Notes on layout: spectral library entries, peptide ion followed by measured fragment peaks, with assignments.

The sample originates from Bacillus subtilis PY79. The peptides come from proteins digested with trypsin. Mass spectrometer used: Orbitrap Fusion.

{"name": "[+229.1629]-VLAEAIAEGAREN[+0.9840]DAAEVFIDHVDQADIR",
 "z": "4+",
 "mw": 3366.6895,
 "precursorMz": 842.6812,
 "mz": [102.055,110.072,115.087,120.081,175.119,201.087,209.140,227.103,230.171,233.165,253.094,256.166,259.268,271.177,288.204,301.245,313.188,329.240,352.163,376.277,399.225,442.324,473.330,489.362,513.361,602.328,614.374,642.404,659.395,666.287,713.442,716.416,717.355,816.424,826.527,845.458,897.564,915.382,939.536,953.483,1026.607,1068.509,1181.592,1310.768,1328.660,1411.818,1439.811,1457.826,1497.769,1554.838,1669.865,1740.903,1783.945,1811.940,1871.906,1912.987,1940.982,2012.054,2040.051,2159.123,2187.118,2301.207,2415.228,2766.388],
 "intensity": [40,181,28,140,111,32,36,35,181,27,54,29,330,32,605,69,55,119,34,128,33,84,300,42,53,160,40,126,27,39,270,76,179,177,104,43,60,34,29,220,43,196,81,32,45,31,47,104,30,387,286,176,47,231,51,220,999,86,371,93,209,38,327,48],
 "assignment": ["imm. E","imm. H","","imm. F","y1","int(AE)","","","cleaved tag","","int(DH)","int(AIA)","","y2-NH3","y2","a1","","b1","int(DHV)","","","b2","","","b3","y5","","b4","","","b5","","y6","y7","b6","","b7","","","y8","b8","y9","y10","b11","y11","a12","b12","","","b13","b14","b15","a16","b16","","a17","b17","a18","b18","a19","b19","","b21","b24"]}
Conf.: 98%